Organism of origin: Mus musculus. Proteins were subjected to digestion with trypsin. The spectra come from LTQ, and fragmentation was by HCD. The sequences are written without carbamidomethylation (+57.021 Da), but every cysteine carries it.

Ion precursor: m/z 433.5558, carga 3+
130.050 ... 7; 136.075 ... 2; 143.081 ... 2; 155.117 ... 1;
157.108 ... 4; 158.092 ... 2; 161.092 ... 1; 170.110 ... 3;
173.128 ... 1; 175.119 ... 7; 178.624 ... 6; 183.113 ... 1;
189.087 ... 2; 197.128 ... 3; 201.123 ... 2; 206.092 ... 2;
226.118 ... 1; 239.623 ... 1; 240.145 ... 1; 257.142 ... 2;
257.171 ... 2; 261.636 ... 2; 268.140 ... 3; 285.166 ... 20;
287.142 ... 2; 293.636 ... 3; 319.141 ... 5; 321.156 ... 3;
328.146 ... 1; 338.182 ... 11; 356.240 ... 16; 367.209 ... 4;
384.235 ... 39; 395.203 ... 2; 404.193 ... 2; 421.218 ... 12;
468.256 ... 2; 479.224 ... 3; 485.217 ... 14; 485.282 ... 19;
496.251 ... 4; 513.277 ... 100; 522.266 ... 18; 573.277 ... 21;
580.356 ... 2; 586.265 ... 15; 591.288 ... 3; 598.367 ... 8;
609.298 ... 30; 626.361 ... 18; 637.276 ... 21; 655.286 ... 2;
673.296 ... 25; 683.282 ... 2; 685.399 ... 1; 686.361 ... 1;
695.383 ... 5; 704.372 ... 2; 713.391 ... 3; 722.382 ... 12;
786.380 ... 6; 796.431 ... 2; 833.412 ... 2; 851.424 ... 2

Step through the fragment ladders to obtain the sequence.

The precursor ion at m/z 433.5558 carries charge 3+, so its neutral mass is 1297.646 Da.

Here is the y series, read from the C-terminus and starting from water plus a proton (19.018):
y1 175.119: +156.101 = R
y2 338.182: +163.063 = Y
y3 485.217: +147.035 = M(+15.99)
y4 586.265: +101.048 = T
y5 673.296: +87.031 = S
y6 786.380: +113.084 = L/I
Gap from the last y ion to MH+: 512.27 = a gap of unknown composition

The b ions, taken from the N-terminus, build up from a proton (1.007):
b2 285.166: +284.159 = a gap that could be Q + R
b3 384.235: +99.069 = V
b4 513.277: +129.042 = E
b5 626.361: +113.084 = L/I
b6 713.391: +87.030 = S

The steps fix [284.159 Da]VELSTM(ox)YR, where a mass stands for residues that they leave open. L stands for leucine or isoleucine, which have the same mass.

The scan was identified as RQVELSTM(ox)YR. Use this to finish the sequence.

284.159 Da is RQ, whose residues add up to 284.160.
Total: 1297.645 Da calculated, 1297.646 Da from the precursor.

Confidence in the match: 0.99
Peak annotations: 136.075 imm. Y | 157.108 y1-H2O | 158.092 y1-NH3 | 161.092 internal ST-CO | 173.128 internal LS-CO | 175.119 y1 | 183.113 internal LS-H2O | 189.087 internal ST | 201.123 internal LS | 257.142 b4²⁺ | 257.171 a2 | 261.636 y4-CH4SO²⁺ | 268.140 b2-NH3 | 285.166 b2 | 293.636 y4²⁺ | 321.156 y2-NH3 | 328.146 y5-H2O²⁺ | 338.182 y2 | 356.240 a3 | 367.209 b3-NH3 | 384.235 b3 | 421.218 y3-CH4SO | 485.217 y3 | 485.282 a4 | 496.251 b4-NH3 | 513.277 b4 | 522.266 y4-CH4SO | 586.265 y4 | 598.367 a5 | 609.298 y5-CH4SO | 626.361 b5 | 655.286 y5-H2O | 673.296 y5 | 685.399 a6 | 695.383 b6-H2O | 713.391 b6 | 722.382 y6-CH4SO | 786.380 y6 | 796.431 b7-H2O | 851.424 y7-CH4SO